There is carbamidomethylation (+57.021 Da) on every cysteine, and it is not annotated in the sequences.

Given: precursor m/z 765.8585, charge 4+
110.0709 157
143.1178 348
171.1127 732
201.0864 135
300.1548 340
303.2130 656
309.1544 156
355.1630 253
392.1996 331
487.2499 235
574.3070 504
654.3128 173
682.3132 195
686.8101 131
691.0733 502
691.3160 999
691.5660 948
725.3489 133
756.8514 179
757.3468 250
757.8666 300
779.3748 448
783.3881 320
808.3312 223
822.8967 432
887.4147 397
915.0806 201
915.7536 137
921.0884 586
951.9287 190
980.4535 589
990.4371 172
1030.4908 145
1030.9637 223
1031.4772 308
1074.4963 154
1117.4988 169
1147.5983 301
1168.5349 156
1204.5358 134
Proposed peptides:
- VAEPGAEATSSTGEESGSEHPPAVPMHN[Deamidated]KR 0.90
Mods: deamidation on N28
Elemental formula: C126H198N38O49S
Theoretical neutral mass: 3059.3891 Da
Matched intensity: 58%
Backbone bonds with an ion: 14 of 29
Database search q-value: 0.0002
Protein: Ribosomal RNA processing protein 1 homolog B (RRP1B, Q14684)
Species: Homo sapiens
Order not fixed by the main ion series: V1-A2, P4-E7, T9-S10, G17-H20, P21-V24, P25-N28, K29-R30
Fragment annotation:
- 110.0709: H immonium
- 143.1178: a2
- 171.1127: b2
- 201.0864: int(AE)
- 300.1548: b3
- 303.2130: y2
- 355.1630: int(AEPG)
- 392.1996: y6++
- 574.3070: y10++
- 654.3128: b7
- 725.3489: b8
- 779.3748: y14++
- 783.3881: y6
- 822.8967: y15++
- 887.4147: y16++
- 921.0884: y27+++
- 951.9287: y17++
- 980.4535: y18++
- 1030.9637: y19++
- 1074.4963: y20++
- 1147.5983: y10
- 1168.5349: y22++

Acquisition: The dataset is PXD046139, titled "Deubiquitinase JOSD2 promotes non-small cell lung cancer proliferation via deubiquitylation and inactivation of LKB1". Organism of origin: Homo sapiens. Sample conditions: material: cell lysate affinity pull-down. Protease for the digest: trypsin. Instrument: Q Exactive Plus, HCD.